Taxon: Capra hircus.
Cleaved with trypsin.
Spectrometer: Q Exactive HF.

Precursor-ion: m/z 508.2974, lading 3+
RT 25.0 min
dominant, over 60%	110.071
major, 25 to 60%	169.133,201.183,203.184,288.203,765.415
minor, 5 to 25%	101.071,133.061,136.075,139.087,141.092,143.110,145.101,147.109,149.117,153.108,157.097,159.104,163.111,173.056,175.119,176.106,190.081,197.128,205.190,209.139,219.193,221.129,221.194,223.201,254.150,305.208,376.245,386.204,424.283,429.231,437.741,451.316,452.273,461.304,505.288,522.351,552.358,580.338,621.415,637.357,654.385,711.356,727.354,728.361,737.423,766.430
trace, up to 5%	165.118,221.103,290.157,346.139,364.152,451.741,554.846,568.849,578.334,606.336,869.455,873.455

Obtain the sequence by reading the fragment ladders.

The precursor ion at m/z 508.2974 carries charge 3+, so its neutral mass is 1521.870 Da.

With water plus a proton (19.018) as the starting point, the y ladder from the C-terminus reads:
y1 451.316: +432.298 = K(+304.21)
y2 522.351: +71.035 = A
y3 621.415: +99.064 = V
Intact peptide (MH+) less the final y ion: 901.46 = a gap, not read here

For the b series, read from the N-terminus and start from a proton (1.007):
b1 452.273: +451.266 = F with the terminal +304.21
b2 580.338: +128.065 = Q
b3 637.357: +57.019 = G
b4 765.415: +128.058 = Q

Across the two ladders, b 765.415 to the complement of y 621.415: 137.05 = H

Result: [iTRAQ8plex]-FQGQHVAK[iTRAQ8plex], 1521.888 Da (calculated).

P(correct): 90%
Fragment assignments: 101.071: Imm-Q | 110.071: Imm-H | 305.208: intact tag | 424.283: a1 | 451.316: y1 | 451.741: b5++ | 452.273: b1 | 522.351: y2 | 580.338: b2 | 621.415: y3 | 637.357: b3 | 737.423: a4 | 765.415: b4